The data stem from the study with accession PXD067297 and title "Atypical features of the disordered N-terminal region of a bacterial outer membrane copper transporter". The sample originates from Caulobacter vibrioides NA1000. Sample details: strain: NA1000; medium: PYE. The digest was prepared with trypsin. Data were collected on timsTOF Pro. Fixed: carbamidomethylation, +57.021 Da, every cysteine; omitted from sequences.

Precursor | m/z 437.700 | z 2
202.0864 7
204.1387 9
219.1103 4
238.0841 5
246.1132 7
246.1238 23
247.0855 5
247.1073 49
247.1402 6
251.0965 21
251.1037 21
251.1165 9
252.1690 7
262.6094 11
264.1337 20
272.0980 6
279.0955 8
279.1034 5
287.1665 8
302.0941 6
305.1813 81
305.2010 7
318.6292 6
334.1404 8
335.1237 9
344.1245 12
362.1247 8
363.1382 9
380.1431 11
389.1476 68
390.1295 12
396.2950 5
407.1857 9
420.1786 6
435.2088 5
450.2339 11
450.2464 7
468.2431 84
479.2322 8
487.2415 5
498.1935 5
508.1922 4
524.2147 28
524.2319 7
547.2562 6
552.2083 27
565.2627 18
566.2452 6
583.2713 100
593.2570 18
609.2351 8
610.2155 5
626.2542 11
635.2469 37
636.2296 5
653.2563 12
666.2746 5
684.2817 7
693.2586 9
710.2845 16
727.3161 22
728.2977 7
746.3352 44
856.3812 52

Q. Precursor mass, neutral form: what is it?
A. 873.385 Da, calculated as (m/z − 1.00728) × 2.

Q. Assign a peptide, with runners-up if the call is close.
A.
1) QYDYTGK, very strong, 99%

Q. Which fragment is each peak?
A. int YD-28 at 251.1037; a2 at 264.1337; int YD at 279.0955; y3 at 305.1813; int DYT at 380.1431; b3-18 at 389.1476; b3-17 at 390.1295; y4-18 at 450.2339; y4 at 468.2431; b4-18 at 552.2083; y5-18 at 565.2627; y5-17 at 566.2452; y5 at 583.2713; b5-18 at 653.2563; y6 at 746.3352

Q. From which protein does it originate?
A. TonB-dependent outer membrane receptor (CCNA_01155, A0A0H3C8S1), residues 289 to 295.

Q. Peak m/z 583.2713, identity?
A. mz=583.2713; ion=y5; description=the last 5 residues (DYTGK), charge 1+

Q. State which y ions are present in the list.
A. y3, y4, y5 and y6.